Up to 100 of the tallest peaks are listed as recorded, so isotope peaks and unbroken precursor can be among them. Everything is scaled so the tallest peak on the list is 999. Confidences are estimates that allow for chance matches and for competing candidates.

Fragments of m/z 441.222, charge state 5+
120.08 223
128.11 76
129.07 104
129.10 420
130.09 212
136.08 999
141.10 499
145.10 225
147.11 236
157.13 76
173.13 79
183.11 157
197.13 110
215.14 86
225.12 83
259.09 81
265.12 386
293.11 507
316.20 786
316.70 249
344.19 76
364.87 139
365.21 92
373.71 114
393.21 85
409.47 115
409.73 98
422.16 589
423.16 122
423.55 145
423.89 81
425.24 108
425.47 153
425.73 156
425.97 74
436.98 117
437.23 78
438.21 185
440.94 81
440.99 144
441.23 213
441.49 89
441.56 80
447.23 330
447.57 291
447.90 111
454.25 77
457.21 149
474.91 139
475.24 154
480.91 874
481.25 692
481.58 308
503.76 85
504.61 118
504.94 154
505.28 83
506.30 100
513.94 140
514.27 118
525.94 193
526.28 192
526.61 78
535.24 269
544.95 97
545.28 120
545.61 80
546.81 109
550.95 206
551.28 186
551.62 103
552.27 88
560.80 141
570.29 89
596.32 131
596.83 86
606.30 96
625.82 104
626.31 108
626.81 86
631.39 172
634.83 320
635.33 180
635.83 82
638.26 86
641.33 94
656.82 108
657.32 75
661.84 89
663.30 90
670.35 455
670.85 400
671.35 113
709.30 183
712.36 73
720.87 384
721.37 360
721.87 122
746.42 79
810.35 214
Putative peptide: YEELQVTAGRHGDDLRNTK, probability 0.99
Modified residues: none
Monoisotopic mass: 2201.0825 Da
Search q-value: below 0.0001
Protein match: Keratin, type II cytoskeletal 6A (KRT6A, P02538)
Neutral mass: 2201.074 Da
Stretches of unproven order: Y1-E2, G9-D13, L15-T18
Annotation: int AG 129.07; y1-H2O 129.10; y1-NH3 130.09; imm(Y) 136.08; y1 147.11; int EE 259.09; a2 265.12; b2 293.11; y5(2+) 316.20; y5(2+) 13C 316.70; y3-H2O 344.19; y6(2+) 373.71; b3 422.16; b3 13C 423.16; y11(3+) 423.55; y11(3+) 13C 423.89; y12(3+) 447.23; y12(3+) 13C 447.57; y12(3+) 13C2 447.90; y13(3+) 480.91; y13(3+) 13C 481.25; y13(3+) 13C2 481.58; y14(3+) 513.94; y14(3+) 13C 514.27; b4 535.24; precursor(4+) 551.28; y11-H2O(2+) 625.82; y11-NH3(2+) 626.31; y11-NH3(2+) 13C 626.81; y5 631.39; y11(2+) 634.83; y11(2+) 13C 635.33; y11(2+) 13C2 635.83; y12-NH3(2+) 661.84; b5 663.30; y12(2+) 670.35; y12(2+) 13C 670.85; y12(2+) 13C2 671.35; y13-NH3(2+) 712.36; y13(2+) 720.87; y13(2+) 13C 721.37; y13(2+) 13C2 721.87; y6 746.42

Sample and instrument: Taxonomy: Trichoplusia ni. Sample conditions: strain: High Five cells; material: purified recombinant human UBR4/KCMF1/CALM1 complex with copurified insect proteins; extract: HisTrap affinity and size-exclusion purification. The peptides come from proteins digested with trypsin. Setup: Orbitrap Exploris 480, HCD.